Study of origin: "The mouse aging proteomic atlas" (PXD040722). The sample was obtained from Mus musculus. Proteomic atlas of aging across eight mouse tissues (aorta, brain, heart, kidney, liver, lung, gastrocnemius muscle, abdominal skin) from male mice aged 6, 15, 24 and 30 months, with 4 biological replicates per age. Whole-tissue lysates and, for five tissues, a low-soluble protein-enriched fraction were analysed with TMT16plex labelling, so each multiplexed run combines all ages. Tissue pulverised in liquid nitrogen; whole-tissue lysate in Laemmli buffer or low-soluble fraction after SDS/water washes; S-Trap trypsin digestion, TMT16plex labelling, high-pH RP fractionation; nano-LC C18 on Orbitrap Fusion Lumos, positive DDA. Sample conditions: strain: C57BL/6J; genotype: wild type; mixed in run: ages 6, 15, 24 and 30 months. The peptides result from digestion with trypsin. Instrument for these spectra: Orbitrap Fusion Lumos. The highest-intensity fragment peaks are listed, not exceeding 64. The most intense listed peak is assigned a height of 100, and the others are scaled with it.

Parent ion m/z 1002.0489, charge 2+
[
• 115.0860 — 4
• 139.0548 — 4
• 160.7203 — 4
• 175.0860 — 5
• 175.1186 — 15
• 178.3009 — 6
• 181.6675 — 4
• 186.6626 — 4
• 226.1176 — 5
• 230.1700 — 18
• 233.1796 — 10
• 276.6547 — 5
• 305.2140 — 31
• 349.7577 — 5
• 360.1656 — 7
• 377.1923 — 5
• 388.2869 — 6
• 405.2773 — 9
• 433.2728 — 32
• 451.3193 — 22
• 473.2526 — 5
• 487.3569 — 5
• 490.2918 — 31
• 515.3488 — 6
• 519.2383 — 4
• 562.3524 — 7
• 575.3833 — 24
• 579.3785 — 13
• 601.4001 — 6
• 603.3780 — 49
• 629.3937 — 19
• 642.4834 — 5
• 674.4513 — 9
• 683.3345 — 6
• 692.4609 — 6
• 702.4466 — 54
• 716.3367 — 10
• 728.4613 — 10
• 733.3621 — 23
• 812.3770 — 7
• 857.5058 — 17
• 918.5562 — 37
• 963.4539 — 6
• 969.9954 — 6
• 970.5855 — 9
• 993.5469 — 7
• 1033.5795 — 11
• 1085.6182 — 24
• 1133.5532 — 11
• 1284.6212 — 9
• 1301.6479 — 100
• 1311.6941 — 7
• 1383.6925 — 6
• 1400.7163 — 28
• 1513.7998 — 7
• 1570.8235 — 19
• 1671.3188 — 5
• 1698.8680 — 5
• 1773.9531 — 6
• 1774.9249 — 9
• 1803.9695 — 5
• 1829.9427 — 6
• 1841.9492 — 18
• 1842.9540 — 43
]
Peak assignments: y(1) +R 175.12, y(2) +W[+15.9949] 377.19, y(5) +NEL 733.36, y(7) +TE 963.45, y(9) +GL 1133.55, y(11) +PA 1301.65, y(12) +V 1400.72, y(14) +GI 1570.82, b(1) +[+304.2071]-Q 433.27, b(2) +G 490.29, b(3) +I 603.38, b(4) +V 702.45, y(2)-NH3 360.17, y(3)-NH3 473.25, y(5)-NH3 716.34, y(11)-NH3 1284.62, y(12)-NH3 1383.69, a(1) 405.28, a(3) 575.38, a(4) 674.45, int. PAG 226.12, cleaved tag 305.21
Best match: [+304.2071]-QGIVPAGLTENELW[+15.9949]R (prob. 0.90)
Mods: a TMTpro tag on the N-terminus and oxidation on W14
Theoretical neutral mass: 2002.0808 Da
Precursor mass error: +1.2 ppm
From protein: Sideroflexin-1 (Sfxn1, Q99JR1)
Protein's organism: Mus musculus
Precursor neutral mass: 2002.083 Da
Order not fixed by the main ion series: P5-A6, G7-L8, T9-E10, N11-L13